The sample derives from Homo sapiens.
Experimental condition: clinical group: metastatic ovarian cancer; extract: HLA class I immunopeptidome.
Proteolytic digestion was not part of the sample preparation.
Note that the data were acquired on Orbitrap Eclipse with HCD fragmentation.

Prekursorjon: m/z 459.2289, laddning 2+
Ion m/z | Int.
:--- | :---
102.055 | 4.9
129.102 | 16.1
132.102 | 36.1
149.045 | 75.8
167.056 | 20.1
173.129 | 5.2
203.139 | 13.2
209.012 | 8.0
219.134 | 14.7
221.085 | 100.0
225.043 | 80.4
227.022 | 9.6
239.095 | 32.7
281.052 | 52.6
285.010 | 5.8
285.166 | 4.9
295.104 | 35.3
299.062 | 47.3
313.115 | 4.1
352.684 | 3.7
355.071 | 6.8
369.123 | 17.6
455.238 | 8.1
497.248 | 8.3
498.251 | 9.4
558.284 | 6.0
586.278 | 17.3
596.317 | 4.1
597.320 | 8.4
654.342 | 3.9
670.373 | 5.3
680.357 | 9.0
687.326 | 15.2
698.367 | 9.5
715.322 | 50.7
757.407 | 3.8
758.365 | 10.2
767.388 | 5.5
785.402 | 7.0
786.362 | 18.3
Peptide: RPSGGMEAL
Confidence: 0.98
Calculated monoisotopic mass: 916.4437 Da
Precursor mass error: -0.4 ppm
Intensity explained: 23%
Backbone bonds with an ion: 4 of 8
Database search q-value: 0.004
From protein: Zinc finger protein 512B (ZNF512B, Q96KM6)
Residues: 394-402
Organism: Homo sapiens
Neutral mass: 916.443 Da
Ion assignments:
715.322,b7
132.102,y1
786.362,b8
586.278,b6
687.326,a7
203.139,y2
758.365,a8
455.238,b5
558.284,a6
102.055,imm(E)